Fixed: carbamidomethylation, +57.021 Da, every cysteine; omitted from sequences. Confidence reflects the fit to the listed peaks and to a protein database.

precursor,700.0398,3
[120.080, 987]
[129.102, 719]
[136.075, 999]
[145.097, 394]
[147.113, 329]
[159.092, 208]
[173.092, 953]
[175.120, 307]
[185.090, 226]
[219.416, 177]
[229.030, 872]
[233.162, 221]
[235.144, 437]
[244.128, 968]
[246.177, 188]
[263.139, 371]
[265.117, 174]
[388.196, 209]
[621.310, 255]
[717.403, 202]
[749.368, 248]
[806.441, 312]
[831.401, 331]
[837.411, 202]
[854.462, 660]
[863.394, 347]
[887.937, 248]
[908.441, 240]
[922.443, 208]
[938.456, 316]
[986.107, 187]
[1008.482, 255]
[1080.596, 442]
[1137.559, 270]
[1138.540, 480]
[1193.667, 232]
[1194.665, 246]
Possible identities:
  TAAFPSSSGVIYTVAKEELK	highly likely, 90%
PTMs: none | Elemental formula: C95H152N22O31 | Intensity explained: 51% | Bond coverage: 6 of 19 | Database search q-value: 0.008 | Observed mass: 2097.098 Da
Annotation: 147.113 y1 | 1080.596 y9 | 1193.667 y10 | 854.462 y16 2+ | 173.092 b2 | 244.128 b3 | 129.102 y1-H2O | 145.097 a2 | 185.090 int. PS | 265.117 int. YT | 120.080 Imm-F | 136.075 Imm-Y | 1194.665 y10 isotope

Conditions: The sample under study is from Homo sapiens. Recorded for this sample: material: frontal cortex; clinical group: Alzheimer's disease. The sample was digested using trypsin. Spectra were acquired by HCD fragmentation; the instrument was Orbitrap Eclipse.